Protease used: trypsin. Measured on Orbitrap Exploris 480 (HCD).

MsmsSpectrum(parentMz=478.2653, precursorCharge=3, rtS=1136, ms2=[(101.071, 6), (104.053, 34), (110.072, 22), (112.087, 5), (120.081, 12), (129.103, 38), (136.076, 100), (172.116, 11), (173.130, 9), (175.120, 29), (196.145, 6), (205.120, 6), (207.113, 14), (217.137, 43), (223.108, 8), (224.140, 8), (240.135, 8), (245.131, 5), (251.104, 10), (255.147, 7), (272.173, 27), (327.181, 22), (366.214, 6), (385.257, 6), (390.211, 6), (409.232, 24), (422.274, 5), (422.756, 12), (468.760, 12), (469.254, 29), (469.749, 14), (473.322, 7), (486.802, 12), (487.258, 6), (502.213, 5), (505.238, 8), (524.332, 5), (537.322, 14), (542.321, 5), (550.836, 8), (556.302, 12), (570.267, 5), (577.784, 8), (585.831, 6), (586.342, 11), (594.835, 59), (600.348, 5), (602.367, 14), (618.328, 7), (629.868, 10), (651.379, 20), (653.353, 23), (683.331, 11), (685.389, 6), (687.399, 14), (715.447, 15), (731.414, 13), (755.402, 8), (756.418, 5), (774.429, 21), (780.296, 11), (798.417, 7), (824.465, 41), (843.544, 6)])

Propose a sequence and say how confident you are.
MIDTEKIEKAVR (prob. 0.90)

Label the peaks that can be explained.
104.053,imm. M
112.087,imm. R-NH3
175.120,y1
217.137,a2
245.131,b2
422.274,y7^2
473.322,y4
486.802,y8^2
537.322,y9^2
585.831,y10-H2O^2
594.835,y10^2
602.367,y5
651.379,y11^2
715.447,y6
843.544,y7

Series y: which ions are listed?
y1, y4, y5, y6, y7, y8, y9, y10 and y11.

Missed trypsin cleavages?
2, on the C-terminal side of K6 and K9.

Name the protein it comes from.
GTP cyclohydrolase 1 (folE, A0A6N7ITG8, Desulfofundulus thermobenzoicus), residues 1 to 12 (shared; other genes: 1).